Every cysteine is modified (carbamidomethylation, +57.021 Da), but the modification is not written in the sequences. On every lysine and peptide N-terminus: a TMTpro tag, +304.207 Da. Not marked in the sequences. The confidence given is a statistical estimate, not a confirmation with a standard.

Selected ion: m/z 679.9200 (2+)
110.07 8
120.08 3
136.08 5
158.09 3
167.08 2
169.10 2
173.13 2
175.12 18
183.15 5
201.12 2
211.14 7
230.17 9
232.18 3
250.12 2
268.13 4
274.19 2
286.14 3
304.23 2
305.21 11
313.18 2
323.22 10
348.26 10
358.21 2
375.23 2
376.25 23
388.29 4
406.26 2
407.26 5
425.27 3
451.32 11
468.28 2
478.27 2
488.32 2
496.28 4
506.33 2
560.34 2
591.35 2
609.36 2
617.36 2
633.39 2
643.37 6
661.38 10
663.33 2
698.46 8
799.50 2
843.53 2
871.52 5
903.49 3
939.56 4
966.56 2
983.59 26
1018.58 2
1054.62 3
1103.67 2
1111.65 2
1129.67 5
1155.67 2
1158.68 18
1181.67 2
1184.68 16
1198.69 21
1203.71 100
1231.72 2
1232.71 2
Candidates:
1) APSTPLLTVR (very high)
PTMs: only the fixed ones
Mass error: +0.0 ppm
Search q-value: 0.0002
Observed mass: 1357.825 Da
Marked peaks:
* 983.59 = y9
* 376.25 = b1
* 175.12 = y1
* 305.21 = tag ion
* 661.38 = b4
* 348.26 = a1
* 698.46 = y6
* 643.37 = b4-18
* 871.52 = b6
* 268.13 = internal PST-18
* 496.28 = internal PSTPL
* 425.27 = internal TPLL
* 158.09 = y1-17
* 286.14 = internal PST
* 274.19 = y2
* 633.39 = a4
* 560.34 = b3
* 375.23 = y3
* 358.21 = y3-17
* 488.32 = y4
* 609.36 = internal PSTPLL
* 799.50 = y7
* 843.53 = a6
* 966.56 = y9-17

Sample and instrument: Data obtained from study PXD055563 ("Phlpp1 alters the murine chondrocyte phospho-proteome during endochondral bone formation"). The origin of the sample is Mus musculus. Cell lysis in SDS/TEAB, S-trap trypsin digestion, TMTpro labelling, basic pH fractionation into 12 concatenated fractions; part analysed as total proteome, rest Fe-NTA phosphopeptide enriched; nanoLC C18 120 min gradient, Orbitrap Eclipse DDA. The sample: material: chondrocytes; extract: total protein (unenriched); fraction: 10. Digestion of the proteins employed trypsin.